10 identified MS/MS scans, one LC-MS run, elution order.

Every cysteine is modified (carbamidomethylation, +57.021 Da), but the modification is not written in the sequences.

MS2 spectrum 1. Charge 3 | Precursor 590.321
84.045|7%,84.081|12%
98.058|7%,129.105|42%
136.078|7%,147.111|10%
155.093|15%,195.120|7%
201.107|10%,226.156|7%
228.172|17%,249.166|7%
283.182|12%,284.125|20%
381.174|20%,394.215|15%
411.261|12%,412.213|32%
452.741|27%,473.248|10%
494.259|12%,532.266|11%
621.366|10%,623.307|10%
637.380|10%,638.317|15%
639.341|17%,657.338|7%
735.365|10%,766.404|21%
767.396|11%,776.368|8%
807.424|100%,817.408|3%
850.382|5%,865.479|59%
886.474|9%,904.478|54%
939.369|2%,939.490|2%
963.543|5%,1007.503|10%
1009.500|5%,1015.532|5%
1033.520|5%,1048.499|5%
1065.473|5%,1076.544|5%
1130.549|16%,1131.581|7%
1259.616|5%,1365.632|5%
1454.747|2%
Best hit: VKGPKEPEPPADLYTK
Posterior probability: 90%
Intensity explained: 53%; Protein's organism: Bos taurus; Order not fixed by the main ion series: V1-K2, G3-K5, E6-P7, P10-A11, D12-T15
Assignments:
84.045,imm E-H2O
84.081,imm K-NH3
136.078,imm Y
147.111,y(1)
226.156,internal PK
228.172,b(2)
284.125,internal PAD
381.174,internal PPAD
452.741,y(8)²⁺
494.259,internal PPADL
621.366,b(6)-H2O
639.341,y(5)
807.424,y(7)
865.479,b(8)
886.474,y(8)-H2O
904.478,y(8)
1033.520,y(9)
1259.616,y(11)

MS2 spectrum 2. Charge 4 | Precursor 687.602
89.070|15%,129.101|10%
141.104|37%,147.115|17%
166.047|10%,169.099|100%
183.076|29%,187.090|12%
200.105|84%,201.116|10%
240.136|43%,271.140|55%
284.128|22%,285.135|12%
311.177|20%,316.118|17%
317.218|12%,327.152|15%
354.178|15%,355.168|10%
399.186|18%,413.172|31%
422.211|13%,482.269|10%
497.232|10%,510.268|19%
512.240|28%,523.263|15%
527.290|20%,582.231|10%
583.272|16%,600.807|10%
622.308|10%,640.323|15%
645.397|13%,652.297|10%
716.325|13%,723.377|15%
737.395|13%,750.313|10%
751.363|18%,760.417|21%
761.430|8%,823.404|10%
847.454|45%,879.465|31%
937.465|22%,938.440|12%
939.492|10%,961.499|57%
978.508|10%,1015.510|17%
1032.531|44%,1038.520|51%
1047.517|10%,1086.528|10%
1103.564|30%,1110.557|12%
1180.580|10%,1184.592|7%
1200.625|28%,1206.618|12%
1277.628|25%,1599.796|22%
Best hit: AQAPAAPADEVKPAETPAANSDQTVAVK
Posterior probability: 90%
Intensity explained: 46%; Protein's organism: Bos taurus; Order not fixed by the main ion series: A1-Q2, P4-A6, P7-T16, Q23-V25, A26-V27
Assignments:
129.101,y(1)-H2O
147.115,y(1)
183.076,b(2)-NH3
200.105,b(2)
240.136,internal APA
271.140,b(3)
317.218,y(3)
354.178,internal PAAN
399.186,internal PAET
422.211,b(5)-NH3
510.268,b(6)
512.240,internal PADEV
600.807,y(12)²⁺
645.397,y(6)
760.417,y(7)
847.454,y(8)
961.499,y(9)
1015.510,y(10)-NH3
1032.531,y(10)
1086.528,y(11)-NH3
1103.564,y(11)
1110.557,y(22)-H2O²⁺
1200.625,y(12)

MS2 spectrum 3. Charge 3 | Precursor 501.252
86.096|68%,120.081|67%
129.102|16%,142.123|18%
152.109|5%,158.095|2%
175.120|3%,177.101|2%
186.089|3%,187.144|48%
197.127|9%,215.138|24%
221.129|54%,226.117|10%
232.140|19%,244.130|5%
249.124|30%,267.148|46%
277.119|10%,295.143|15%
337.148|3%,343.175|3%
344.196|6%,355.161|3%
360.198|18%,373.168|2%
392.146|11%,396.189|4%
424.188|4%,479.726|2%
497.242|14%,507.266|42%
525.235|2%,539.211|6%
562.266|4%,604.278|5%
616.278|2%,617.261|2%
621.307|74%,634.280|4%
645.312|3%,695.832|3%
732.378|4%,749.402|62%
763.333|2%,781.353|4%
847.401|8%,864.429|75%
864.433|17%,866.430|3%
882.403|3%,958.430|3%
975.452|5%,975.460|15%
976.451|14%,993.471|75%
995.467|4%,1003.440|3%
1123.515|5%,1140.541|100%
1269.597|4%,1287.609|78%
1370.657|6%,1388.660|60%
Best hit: ITFFEDKNFQGR
Posterior probability: 99%
Intensity explained: 86%; Protein's organism: Bos taurus; Order not fixed by the main ion series: none
Assignments:
86.096,imm L/I
120.081,imm F
158.095,y(1)-NH3
175.120,y(1)
186.089,internal QG
187.144,a(2)
197.127,b(2)-H2O
215.138,b(2)
221.129,internal TF-CO
232.140,y(2)
244.130,internal DK
249.124,internal TF
267.148,internal FF-CO
277.119,internal FE
295.143,internal FF
343.175,y(3)-NH3
344.196,b(3)-H2O
355.161,internal EDK-H2O
360.198,y(3)
373.168,internal EDK
392.146,internal FED
396.189,internal TFF
424.188,internal FFE
497.242,y(8)²⁺
507.266,y(4)
525.235,internal TFFE
539.211,internal FFED
562.266,y(9)-NH3²⁺
604.278,y(5)-NH3
621.307,y(5)
732.378,y(6)-NH3
749.402,y(6)
847.401,y(7)-NH3
864.433,y(7)
975.460,y(8)-H2O
976.451,y(8)-NH3
993.471,y(8)
995.467,b(8)
1123.515,y(9)-NH3
1140.541,y(9)
1269.597,y(10)-H2O
1287.609,y(10)
1370.657,y(11)-H2O
1388.660,y(11)

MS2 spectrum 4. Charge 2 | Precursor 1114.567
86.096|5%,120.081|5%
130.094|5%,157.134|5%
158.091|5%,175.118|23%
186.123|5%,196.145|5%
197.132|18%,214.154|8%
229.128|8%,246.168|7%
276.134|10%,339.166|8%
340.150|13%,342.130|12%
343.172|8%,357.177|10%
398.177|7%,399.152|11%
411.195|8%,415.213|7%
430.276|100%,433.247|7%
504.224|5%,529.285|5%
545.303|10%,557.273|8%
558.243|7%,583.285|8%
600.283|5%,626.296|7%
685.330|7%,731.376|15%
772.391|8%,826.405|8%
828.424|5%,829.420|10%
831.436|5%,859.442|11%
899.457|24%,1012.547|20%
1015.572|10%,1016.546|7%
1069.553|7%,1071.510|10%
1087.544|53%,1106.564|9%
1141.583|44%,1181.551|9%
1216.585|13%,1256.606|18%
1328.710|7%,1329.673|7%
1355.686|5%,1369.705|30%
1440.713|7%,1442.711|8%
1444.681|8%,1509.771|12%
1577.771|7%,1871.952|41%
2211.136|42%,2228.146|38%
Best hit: QLDAFQRLDELAGPEDALAR
Posterior probability: 99%
Intensity explained: 61%; Protein's organism: Bos taurus; Order not fixed by the main ion series: Q1-D3, A4-R7, G13-E15, A17-A19
Assignments:
86.096,imm L/I
120.081,imm F
158.091,y(1)-NH3
175.118,y(1)
214.154,a(2)
229.128,y(2)-NH3
276.134,internal FQ
339.166,b(3)-H2O
340.150,b(3)-NH3
342.130,internal PED
357.177,b(3)
399.152,internal GPED
430.276,y(4)
545.303,y(5)
557.273,b(5)-H2O
600.283,b(10)-NH3²⁺
685.330,b(6)-H2O
828.424,y(8)
859.442,b(7)
899.457,y(9)
1012.547,y(10)
1069.553,b(9)-H2O
1087.544,b(9)
1141.583,y(11)
1216.585,b(10)
1256.606,y(12)
1329.673,b(11)
1369.705,y(13)
1440.713,b(13)-NH3
1871.952,y(17)

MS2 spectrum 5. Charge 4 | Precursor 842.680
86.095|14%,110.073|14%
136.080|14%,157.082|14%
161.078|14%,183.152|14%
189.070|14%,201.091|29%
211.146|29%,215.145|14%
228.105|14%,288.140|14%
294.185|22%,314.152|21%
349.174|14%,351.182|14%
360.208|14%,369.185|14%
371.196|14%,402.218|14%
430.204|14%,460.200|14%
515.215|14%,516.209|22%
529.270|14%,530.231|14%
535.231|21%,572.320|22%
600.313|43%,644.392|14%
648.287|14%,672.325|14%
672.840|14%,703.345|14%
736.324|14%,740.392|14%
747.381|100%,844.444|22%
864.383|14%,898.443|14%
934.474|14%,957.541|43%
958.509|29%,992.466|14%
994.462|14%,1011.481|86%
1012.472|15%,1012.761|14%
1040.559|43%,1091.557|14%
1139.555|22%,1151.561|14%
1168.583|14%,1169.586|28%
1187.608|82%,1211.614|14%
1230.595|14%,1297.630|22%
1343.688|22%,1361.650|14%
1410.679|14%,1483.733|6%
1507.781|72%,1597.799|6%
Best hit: IVSHYFPLTEVGMVEASPLSAKPFSQFEEK
Posterior probability: 90%
Intensity explained: 50%; Protein's organism: Bos taurus; Order not fixed by the main ion series: I1-Y5, L8-E10, V11-G12, M13-S17, P18-L19, S20-A21, P23-K30
Assignments:
86.095,imm L/I
110.073,imm H
189.070,internal GM
211.146,internal PL
288.140,internal VGM
535.231,y(4)-NH3
572.320,a(5)
600.313,b(5)
736.324,internal PFSQFE
747.381,b(6)
844.444,b(7)
994.462,y(8)-NH3
1011.481,y(8)
1040.559,b(9)-H2O
1139.555,y(9)
1169.586,b(10)-H2O
1187.608,b(10)
1297.630,y(11)
1343.688,b(12)
1507.781,y(13)

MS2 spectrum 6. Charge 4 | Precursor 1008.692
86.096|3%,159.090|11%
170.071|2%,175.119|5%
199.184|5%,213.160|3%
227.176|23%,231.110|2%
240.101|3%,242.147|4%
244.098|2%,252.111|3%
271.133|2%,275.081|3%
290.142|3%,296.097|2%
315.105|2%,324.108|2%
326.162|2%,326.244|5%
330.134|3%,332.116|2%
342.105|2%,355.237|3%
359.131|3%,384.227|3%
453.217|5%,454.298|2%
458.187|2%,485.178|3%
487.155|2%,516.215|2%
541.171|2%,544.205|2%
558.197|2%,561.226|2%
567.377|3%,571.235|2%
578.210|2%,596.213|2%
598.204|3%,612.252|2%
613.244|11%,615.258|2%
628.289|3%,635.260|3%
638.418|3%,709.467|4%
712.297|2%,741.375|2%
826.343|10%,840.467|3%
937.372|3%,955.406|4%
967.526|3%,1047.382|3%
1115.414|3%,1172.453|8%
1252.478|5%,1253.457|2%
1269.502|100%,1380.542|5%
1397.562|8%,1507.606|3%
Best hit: ILVLGAAAEEVWGDEQSDFTCNTQQPGCENVCYDR
Posterior probability: 90%
Intensity explained: 75%; Protein's organism: Bos taurus; Order not fixed by the main ion series: L4-A6, E9-Q24
Assignments:
86.096,imm L/I
159.090,imm W
175.119,y(1)
199.184,a(2)
213.160,internal LV
227.176,b(2)
275.081,internal CN
290.142,y(2)
326.244,b(3)
453.217,y(3)
558.197,internal PGCEN
567.377,b(6)
578.210,y(9)-NH3²⁺
596.213,y(4)-NH3
613.244,y(4)
635.260,y(10)²⁺
638.418,b(7)
709.467,b(8)
712.297,y(5)
826.343,y(6)
937.372,y(7)-H2O
955.406,y(7)
1115.414,y(8)
1172.453,y(9)
1252.478,y(10)-NH3
1269.502,y(10)
1380.542,y(11)-NH3
1397.562,y(11)
1507.606,y(12)-H2O

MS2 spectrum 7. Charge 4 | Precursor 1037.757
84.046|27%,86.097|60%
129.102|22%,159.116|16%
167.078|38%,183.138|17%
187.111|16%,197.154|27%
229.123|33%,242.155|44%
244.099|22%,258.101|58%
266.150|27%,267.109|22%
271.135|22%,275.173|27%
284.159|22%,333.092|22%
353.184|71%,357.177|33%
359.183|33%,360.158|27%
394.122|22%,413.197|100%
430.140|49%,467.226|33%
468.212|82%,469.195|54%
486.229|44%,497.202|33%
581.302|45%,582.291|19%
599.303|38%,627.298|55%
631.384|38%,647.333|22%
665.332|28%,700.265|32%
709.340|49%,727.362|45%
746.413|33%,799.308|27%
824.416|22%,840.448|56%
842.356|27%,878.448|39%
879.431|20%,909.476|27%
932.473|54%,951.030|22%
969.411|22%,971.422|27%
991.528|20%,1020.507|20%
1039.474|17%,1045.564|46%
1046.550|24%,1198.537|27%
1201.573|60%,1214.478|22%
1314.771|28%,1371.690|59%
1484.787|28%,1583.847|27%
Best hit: QIQDLEIPSVEVDPCGDAQAAAEGAVLGLYEYDDLKQK
Posterior probability: 90%
Intensity explained: 39%; Protein's organism: Bos taurus; Order not fixed by the main ion series: Q1-I2, Q3-E6, P8-A25, G28-L29, Y30-E31, D34-K36, Q37-K38
Assignments:
84.046,imm E-H2O
86.097,imm L/I
129.102,y(1)-H2O
242.155,b(2)
275.173,y(2)
333.092,internal CGD
353.184,b(3)-NH3
430.140,internal DPCG
467.226,b(4)-H2O
468.212,b(4)-NH3
581.302,b(5)-NH3
631.384,y(5)
727.362,b(6)
746.413,y(6)
840.448,b(7)
909.476,y(7)
1020.507,y(8)-H2O
1201.573,y(9)
1371.690,y(11)
1484.787,y(12)
1583.847,y(13)

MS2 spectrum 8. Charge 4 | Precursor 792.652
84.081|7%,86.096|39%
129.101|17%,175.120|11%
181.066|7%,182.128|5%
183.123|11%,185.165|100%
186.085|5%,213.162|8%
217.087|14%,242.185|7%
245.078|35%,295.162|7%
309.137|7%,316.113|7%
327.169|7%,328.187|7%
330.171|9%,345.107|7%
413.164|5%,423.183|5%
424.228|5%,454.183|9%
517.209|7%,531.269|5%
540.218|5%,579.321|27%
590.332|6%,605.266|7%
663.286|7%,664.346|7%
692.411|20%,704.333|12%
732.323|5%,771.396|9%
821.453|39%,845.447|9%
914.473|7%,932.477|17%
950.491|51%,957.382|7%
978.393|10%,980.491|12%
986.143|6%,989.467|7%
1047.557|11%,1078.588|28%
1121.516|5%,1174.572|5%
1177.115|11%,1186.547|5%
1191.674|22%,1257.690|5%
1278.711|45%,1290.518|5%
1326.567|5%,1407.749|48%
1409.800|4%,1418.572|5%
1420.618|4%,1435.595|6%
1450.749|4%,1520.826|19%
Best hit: VIDEANSSKMDLESQIESLKEELGFLSR
Posterior probability: 90%
Intensity explained: 62%; Protein's organism: Bos taurus; Order not fixed by the main ion series: V1-I2, E4-Q15, G24-S27
Assignments:
84.081,imm K-NH3
86.096,imm L/I
175.120,y(1)
185.165,a(2)
213.162,b(2)
242.185,internal LK
245.078,internal DE
316.113,internal DEA
328.187,b(3)
579.321,y(5)
692.411,y(6)
821.453,y(7)
932.477,y(8)-H2O
950.491,y(8)
1078.588,y(9)
1191.674,y(10)
1278.711,y(11)
1407.749,y(12)
1520.826,y(13)

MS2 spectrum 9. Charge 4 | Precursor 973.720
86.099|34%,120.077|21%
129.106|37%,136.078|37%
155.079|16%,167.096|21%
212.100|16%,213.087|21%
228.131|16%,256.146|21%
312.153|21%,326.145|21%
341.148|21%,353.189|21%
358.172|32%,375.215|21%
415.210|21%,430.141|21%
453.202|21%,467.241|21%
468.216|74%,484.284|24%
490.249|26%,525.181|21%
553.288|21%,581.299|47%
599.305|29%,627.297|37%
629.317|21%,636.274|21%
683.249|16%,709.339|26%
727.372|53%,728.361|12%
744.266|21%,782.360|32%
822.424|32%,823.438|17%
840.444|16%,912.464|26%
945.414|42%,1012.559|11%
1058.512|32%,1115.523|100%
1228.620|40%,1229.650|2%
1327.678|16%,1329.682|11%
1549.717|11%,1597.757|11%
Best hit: QIQDLEIPSVEVDPCGDAQAAAEGAVLGLYEYDDLK
Posterior probability: 90%
Intensity explained: 57%; Protein's organism: Bos taurus; Order not fixed by the main ion series: Q1-E6, P8-E23, G24-A25, E31-Y32, D33-K36
Assignments:
86.099,imm L/I
136.078,imm Y
213.087,internal DP
312.153,internal VDP
353.189,b(3)-NH3
430.141,internal DPCG
468.216,b(4)-NH3
490.249,y(4)
581.299,b(5)-NH3
627.297,internal PSVEVD
709.339,b(6)-H2O
727.372,b(6)
728.361,y(13)²⁺
782.360,y(6)
822.424,b(7)-H2O
840.444,b(7)
945.414,y(7)
1058.512,y(8)
1115.523,y(9)
1228.620,y(10)
1327.678,y(11)

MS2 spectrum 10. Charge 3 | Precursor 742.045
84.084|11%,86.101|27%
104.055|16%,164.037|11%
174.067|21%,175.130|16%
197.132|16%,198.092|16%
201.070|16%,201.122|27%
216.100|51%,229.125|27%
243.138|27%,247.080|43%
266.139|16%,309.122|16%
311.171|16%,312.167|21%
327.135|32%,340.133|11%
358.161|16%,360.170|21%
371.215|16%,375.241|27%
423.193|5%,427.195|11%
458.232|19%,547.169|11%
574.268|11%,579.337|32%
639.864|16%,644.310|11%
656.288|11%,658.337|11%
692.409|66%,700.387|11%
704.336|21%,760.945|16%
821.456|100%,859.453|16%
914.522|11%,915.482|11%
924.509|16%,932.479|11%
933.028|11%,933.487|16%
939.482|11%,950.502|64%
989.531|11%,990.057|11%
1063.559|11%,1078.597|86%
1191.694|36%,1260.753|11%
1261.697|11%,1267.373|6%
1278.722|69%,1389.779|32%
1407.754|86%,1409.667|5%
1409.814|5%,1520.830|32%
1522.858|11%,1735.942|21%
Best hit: MDLESQIESLKEELGFLSR
Posterior probability: 99%
Intensity explained: 58%; Protein's organism: Bos taurus; Order not fixed by the main ion series: M1-D2, L3-E4, S5-Q6, G15-F16, L17-R19
Assignments:
104.055,imm M
216.100,internal SQ
243.138,internal LE
247.080,b(2)
358.161,internal DLE
375.241,y(3)
579.337,y(5)
639.864,y(11)²⁺
692.409,y(6)
821.456,y(7)
859.453,y(15)-H2O²⁺
932.479,y(8)-H2O
933.487,y(8)-NH3
950.502,y(8)
989.531,y(17)²⁺
1078.597,y(9)
1191.694,y(10)
1261.697,y(11)-NH3
1278.722,y(11)
1407.754,y(12)
1520.830,y(13)
1735.942,y(15)

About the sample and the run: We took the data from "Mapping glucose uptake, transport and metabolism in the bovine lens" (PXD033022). This sample is of Bos taurus origin. Lens regions micro-dissected, homogenised, SDS-PAGE; 53 kDa band excised, in-gel trypsin digestion; nano C18 LC-MS/MS on TripleTOF, data-dependent acquisition, ProteinPilot search against bovine UniProt. Cleaved with trypsin. Instrument of acquisition: TripleTOF 5600.